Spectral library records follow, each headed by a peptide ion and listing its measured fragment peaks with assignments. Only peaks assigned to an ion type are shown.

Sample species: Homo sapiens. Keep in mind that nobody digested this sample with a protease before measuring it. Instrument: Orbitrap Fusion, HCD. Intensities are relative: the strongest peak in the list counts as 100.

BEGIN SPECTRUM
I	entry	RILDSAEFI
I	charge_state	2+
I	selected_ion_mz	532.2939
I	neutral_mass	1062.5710
84.045  3 imm(E-18)
86.097  28 imm(L/I)
102.056  6 imm(E)
112.088  1 imm(R-17)
120.082  84 imm(F)
132.103  24 y1
253.168  2 b2-17
279.173  29 y2
383.280  3 b3
393.215  5 b7(2+)
408.217  1 y3
466.750  16 b8(2+)
481.282  5 b4-17
498.308  17 b4
523.293  5 prec-18(2+)
567.331  4 b5-18
568.319  2 b5-17
585.342  8 b5
628.384  8 a6
639.354  1 b6-17
656.380  17 b6
757.427  21 a7
767.411  1 b7-18
768.398  2 b7-17
785.423  100 b7
904.498  7 a8
932.493  35 b8
END SPECTRUM
Estimated probability: 0.99

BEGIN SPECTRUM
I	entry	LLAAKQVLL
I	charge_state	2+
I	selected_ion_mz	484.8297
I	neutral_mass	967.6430
84.044  7 imm(Q-17)
84.081  15 imm(K-17)
86.096  100 imm(L/I)
101.071  7 imm(Q)
132.102  15 y1
143.082  2 AA internal
157.134  7 LA-28 internal
185.129  5 LA internal
199.181  32 a2
200.140  5 AK internal
227.176  22 b2
228.135  10 QV internal
245.186  6 y2
257.161  2 KQ internal
271.177  2 AAK internal
298.213  5 b3
328.198  1 AKQ internal
341.218  2 QVL internal
356.230  2 KQV internal
362.740  8 b7(2+)
369.250  2 b4
384.261  1 LAAK internal
399.236  6 AAKQ internal
419.283  10 b8(2+)
469.314  3 KQVL internal
475.825  2 prec-18(2+)
497.346  1 b5
600.410  3 y5
607.394  2 b6-18
625.404  5 b6
671.446  4 y6
696.477  2 a7
706.462  1 b7-18
707.446  2 b7-17
724.472  37 b7
742.483  33 y7
837.556  13 b8
855.566  3 y8
END SPECTRUM
Estimated probability: 0.98